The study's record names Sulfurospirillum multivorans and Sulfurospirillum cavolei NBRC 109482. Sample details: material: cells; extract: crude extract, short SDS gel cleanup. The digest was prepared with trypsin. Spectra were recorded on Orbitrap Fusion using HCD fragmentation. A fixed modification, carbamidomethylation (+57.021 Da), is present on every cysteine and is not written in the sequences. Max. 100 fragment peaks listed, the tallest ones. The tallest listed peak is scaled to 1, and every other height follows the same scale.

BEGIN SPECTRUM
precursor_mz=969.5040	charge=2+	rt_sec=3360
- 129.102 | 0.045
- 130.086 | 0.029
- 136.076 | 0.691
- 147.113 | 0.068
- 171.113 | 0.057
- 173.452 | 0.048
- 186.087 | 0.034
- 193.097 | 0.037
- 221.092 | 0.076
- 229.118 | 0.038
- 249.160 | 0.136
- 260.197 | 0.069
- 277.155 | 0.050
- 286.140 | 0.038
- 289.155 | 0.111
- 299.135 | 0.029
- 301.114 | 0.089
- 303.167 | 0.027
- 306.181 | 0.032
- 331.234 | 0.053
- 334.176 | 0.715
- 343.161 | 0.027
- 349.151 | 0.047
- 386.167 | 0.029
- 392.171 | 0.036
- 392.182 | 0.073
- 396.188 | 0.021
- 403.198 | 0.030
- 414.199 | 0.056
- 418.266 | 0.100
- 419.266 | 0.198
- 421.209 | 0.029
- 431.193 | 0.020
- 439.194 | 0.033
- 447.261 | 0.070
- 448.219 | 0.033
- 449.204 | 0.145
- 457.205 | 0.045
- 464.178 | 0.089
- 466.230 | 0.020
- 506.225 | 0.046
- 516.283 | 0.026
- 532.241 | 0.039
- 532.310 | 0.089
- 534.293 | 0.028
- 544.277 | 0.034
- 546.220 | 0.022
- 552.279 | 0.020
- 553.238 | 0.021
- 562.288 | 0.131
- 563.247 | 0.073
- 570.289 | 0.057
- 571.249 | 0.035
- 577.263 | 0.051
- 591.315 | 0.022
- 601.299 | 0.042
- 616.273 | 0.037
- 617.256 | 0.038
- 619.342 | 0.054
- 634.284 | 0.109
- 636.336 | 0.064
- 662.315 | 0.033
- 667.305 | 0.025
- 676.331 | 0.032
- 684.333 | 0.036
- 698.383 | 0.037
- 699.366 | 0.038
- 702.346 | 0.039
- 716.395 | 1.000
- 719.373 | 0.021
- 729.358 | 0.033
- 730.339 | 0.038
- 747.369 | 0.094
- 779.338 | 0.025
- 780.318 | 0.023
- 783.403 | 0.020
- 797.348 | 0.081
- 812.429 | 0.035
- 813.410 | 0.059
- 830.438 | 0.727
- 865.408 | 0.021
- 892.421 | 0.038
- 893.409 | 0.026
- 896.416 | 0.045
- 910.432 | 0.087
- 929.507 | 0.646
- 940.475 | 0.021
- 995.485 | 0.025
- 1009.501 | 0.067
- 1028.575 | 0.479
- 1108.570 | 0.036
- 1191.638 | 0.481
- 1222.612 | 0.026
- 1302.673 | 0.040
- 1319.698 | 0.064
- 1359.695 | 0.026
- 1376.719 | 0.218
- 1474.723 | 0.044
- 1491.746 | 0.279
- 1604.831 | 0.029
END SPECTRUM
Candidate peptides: {"IGYIDGQYVVNPSNSALK": "99%"}
Modified residues: none
Backbone bonds with an ion: 16 of 17
Residues whose order the peaks leave open: I1-G2
Assigned peaks: 716.395 -> y7 | 830.438 -> y8 | 334.176 -> b3 | 136.076 -> imm. Y | 929.507 -> y9 | 1191.638 -> y11 | 1028.575 -> y10 | 1491.746 -> y14 | 1376.719 -> y13 | 419.266 -> a4 | 449.204 -> int(GYID) | 249.160 -> int(YI-CO) | 562.288 -> b5 | 418.266 -> y4 | 747.369 -> b7 | 301.114 -> int(DGQ) | 464.178 -> int(DGQY) | 532.310 -> y5 | 910.432 -> b8 | 221.092 -> int(GY) | 392.182 -> int(YID) | 447.261 -> b4 | 260.197 -> y2 | 147.113 -> y1 | 1009.501 -> b9 | 1319.698 -> y12 | 813.410 -> y8-NH3 | 570.289 -> int(PSNSAL) | 171.113 -> b2 | 414.199 -> int(IDGQ) | 619.342 -> y6 | 331.234 -> y3 | 277.155 -> int(YI) | 349.151 -> int(GQY) | 129.102 -> y1-H2O | 457.205 -> int(PSNSA) | 1474.723 -> y14-NH3 | 601.299 -> b6-H2O | 1302.673 -> y12-NH3 | 286.140 -> int(IDG) | 229.118 -> int(ID) | 892.421 -> b8-H2O | 699.366 -> y7-NH3 | 730.339 -> b7-NH3 | 193.097 -> int(GY-CO) | 698.383 -> y7-H2O | 1108.570 -> b10 | 812.429 -> y8-H2O | 186.087 -> int(GQ) | 544.277 -> b5-H2O | 448.219 -> int(GQYV) | 729.358 -> b7-H2O | 306.181 -> a3 | 386.167 -> int(PSNS) | 130.086 -> y1-NH3 | 299.135 -> int(NPS) | 1604.831 -> y15 | 534.293 -> a5 | 1222.612 -> b11 | 1359.695 -> y13-NH3 | 893.409 -> b8-NH3 | 719.373 -> a7